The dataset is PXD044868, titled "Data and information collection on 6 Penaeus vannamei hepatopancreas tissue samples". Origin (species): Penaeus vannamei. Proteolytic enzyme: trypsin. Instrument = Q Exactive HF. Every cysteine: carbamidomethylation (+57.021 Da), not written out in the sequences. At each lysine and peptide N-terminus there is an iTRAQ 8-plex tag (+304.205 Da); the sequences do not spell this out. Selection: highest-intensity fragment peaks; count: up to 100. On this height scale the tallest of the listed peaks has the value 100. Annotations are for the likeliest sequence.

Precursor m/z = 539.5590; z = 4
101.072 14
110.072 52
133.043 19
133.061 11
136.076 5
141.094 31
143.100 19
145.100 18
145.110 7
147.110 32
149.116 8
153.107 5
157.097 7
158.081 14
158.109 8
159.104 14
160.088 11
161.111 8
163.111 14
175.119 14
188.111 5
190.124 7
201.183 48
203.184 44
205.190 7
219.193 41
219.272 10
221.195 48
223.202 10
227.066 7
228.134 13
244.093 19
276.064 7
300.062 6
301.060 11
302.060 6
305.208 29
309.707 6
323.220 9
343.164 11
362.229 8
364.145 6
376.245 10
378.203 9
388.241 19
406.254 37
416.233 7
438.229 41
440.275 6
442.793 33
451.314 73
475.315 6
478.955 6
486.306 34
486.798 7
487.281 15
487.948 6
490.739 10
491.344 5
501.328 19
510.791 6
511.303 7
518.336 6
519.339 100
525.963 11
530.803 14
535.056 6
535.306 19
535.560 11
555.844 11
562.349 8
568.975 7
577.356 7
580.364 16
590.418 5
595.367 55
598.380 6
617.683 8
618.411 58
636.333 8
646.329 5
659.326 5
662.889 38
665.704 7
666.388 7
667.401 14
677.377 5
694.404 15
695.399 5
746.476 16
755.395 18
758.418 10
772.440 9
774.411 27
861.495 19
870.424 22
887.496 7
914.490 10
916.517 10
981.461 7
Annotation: 451.31 [y(1)], 580.36 [y(2)], 694.40 [y(3)], 416.23 [y(4) 2+], 636.33 [y(8) 2+], 442.79 [b(2) 2+], 555.84 [b(4) 2+], 662.89 [b(6) 2+], 487.95 [b(7) 3+], 525.96 [b(8) 3+], 568.98 [b(9) 3+], 562.35 [y(2)-H2O], 677.38 [y(3)-NH3], 535.06 [prec-H2O 4+], 535.31 [prec-NH3 4+], 110.07 [imm. H], 535.56 [prec-NH3 4+ 13C]
Putative peptide: FKPEVDHNEK
Estimated confidence: secure
PTMs: only the fixed ones | Formula: C76[13C]21H155N24[15N]3O27 | Theoretical neutral mass: 2154.2201 Da | Mass error: -6.1 ppm | Matched intensity: 20% | Cleavages seen: 6 of 9 | Protein's organism: Penaeus vannamei | Precursor neutral mass: 2154.207 Da